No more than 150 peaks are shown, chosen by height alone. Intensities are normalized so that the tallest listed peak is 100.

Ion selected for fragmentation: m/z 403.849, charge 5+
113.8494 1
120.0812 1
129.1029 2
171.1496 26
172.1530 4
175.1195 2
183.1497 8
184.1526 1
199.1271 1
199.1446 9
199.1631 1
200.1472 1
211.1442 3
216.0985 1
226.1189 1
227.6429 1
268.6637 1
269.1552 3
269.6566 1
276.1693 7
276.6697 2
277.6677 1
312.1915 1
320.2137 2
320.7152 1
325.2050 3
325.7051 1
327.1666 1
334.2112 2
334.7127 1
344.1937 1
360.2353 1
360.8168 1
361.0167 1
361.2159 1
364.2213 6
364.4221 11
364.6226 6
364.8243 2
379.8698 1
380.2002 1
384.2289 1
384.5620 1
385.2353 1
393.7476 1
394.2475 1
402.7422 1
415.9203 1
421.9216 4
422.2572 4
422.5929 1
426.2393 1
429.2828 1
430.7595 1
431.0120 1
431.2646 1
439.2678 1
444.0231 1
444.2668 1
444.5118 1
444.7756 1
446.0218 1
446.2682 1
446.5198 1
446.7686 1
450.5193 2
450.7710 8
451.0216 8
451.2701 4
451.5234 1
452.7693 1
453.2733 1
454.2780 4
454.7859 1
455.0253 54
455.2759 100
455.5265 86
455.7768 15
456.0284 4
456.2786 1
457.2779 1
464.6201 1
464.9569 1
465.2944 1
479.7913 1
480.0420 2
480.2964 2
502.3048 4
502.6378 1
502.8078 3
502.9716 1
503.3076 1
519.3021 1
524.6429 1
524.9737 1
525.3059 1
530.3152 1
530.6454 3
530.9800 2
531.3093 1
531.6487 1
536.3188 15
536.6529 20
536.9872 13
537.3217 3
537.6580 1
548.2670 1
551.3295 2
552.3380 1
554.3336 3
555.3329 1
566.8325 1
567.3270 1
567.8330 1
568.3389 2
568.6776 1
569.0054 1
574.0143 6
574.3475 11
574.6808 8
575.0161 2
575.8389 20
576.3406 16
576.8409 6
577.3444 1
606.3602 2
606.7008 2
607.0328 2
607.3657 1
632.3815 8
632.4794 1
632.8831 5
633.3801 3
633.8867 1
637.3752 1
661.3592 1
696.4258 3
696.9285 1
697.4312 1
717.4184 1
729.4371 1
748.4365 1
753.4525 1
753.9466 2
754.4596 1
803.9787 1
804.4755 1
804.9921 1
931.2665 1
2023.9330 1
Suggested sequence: VVPITNKLFVRLSSTGKR
How sure: 99%
Modifications: none
Theoretical neutral mass: 2014.2051 Da
Cleavages seen: 12 of 17
Protein match: BTB/POZ domain-containing protein KCTD3 (KCTD3, Q9Y597)
Location: 504-521
Neutral mass: 2014.209 Da
Peak labels:
| m/z | ion |
|---|---|
| 175.1195 | y1 |
| 360.2353 | y3 |
| 748.4365 | y7 |
| 452.7693 | y8^2 |
| 502.3048 | y9^2 |
| 575.8389 | y10^2 |
| 384.2289 | y10^3 |
| 632.3815 | y11^2 |
| 421.9216 | y11^3 |
| 696.4258 | y12^2 |
| 464.6201 | y12^3 |
| 753.4525 | y13^2 |
| 803.9787 | y14^2 |
| 536.3188 | y14^3 |
| 574.0143 | y15^3 |
| 606.3602 | y16^3 |
| 364.2213 | y16^5 |
| 199.1446 | b2 |
| 566.8325 | y10-H2O^2 |
| 567.3270 | y10-NH3^2 |
| 171.1496 | a2 |
| 312.1915 | internal PIT |
| 344.1937 | internal TNK |
| 457.2779 | internal ITNK |
| 554.3336 | internal PITNK |
| 120.0812 | F immonium |
| 172.1530 | a2 isotope |
| 200.1472 | b2 isotope |
| 364.4221 | y16^5 isotope |
| 364.6226 | y16^5 2nd isotope |
| 364.8243 | y16^5 3rd isotope |
| 384.5620 | y10^3 isotope |
| 422.2572 | y11^3 isotope |
| 422.5929 | y11^3 2nd isotope |
| 453.2733 | y8^2 isotope |
| 502.8078 | y9^2 isotope |
| 503.3076 | y9^2 2nd isotope |
| 536.6529 | y14^3 isotope |
| 536.9872 | y14^3 2nd isotope |
| 537.3217 | y14^3 3rd isotope |
| 555.3329 | internal PITNK isotope |
| 567.8330 | y10-NH3^2 isotope |
| 574.3475 | y15^3 isotope |
| 574.6808 | y15^3 2nd isotope |
| 575.0161 | y15^3 3rd isotope |
| 576.3406 | y10^2 isotope |
| 576.8409 | y10^2 2nd isotope |
| 577.3444 | y10^2 3rd isotope |
| 632.8831 | y11^2 isotope |
| 633.3801 | y11^2 2nd isotope |
| 633.8867 | y11^2 3rd isotope |
| 696.9285 | y12^2 isotope |
| 697.4312 | y12^2 2nd isotope |
| 804.4755 | y14^2 isotope |

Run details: The biological material was derived from Homo sapiens. Digestion of the proteins employed trypsin. The fragments were produced by HCD.